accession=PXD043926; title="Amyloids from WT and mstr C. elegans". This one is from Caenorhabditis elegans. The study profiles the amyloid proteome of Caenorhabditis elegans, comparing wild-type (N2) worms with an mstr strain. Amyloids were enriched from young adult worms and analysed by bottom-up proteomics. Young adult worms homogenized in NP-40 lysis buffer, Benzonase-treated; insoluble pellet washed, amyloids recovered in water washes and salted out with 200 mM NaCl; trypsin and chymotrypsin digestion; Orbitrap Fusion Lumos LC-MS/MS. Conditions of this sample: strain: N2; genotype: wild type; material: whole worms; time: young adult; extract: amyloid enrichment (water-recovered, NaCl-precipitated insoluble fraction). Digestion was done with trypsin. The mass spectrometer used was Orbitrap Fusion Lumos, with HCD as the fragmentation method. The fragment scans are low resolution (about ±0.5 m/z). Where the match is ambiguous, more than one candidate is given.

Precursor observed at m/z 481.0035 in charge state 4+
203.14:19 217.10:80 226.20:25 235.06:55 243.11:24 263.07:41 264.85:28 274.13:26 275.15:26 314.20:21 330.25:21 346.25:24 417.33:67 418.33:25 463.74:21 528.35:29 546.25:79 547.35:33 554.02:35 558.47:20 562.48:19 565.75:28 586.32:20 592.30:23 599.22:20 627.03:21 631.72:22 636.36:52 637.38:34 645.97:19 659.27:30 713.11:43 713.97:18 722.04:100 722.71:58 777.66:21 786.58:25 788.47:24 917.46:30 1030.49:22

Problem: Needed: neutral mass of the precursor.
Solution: Taking the proton mass 1.00728 off the m/z and then multiplying by 4 gives 1919.985 Da.

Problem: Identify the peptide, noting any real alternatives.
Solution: FDSEGLNKLEEIEAAKK
How sure: almost certain, 99%

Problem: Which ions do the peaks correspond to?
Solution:
  275.15 y2
  346.25 y3
  417.33 y4
  546.25 y5
  659.27 y6
  330.25 y6²⁺
  917.46 y8
  1030.49 y9
  722.04 y13²⁺
  786.58 y14²⁺
  554.02 y15³⁺
  263.07 b2
  631.72 b11²⁺
  528.35 y5-H2O
  558.47 b10-H2O²⁺
  235.06 a2
  592.30 b16³⁺ or y16³⁺
  788.47 y7 or b14²⁺
  418.33 y4 13C
  547.35 y5 13C

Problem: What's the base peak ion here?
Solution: Peak m/z 722.04 -> y13²⁺: the last 13 residues (GLNKLEEIEAAKK), charge 2+.

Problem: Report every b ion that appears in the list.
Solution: b2 and b11.

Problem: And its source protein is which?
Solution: Myosin-3 (myo-3, P12844), residues 1388 to 1404.

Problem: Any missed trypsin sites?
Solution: 2 altogether: after K8 and K16.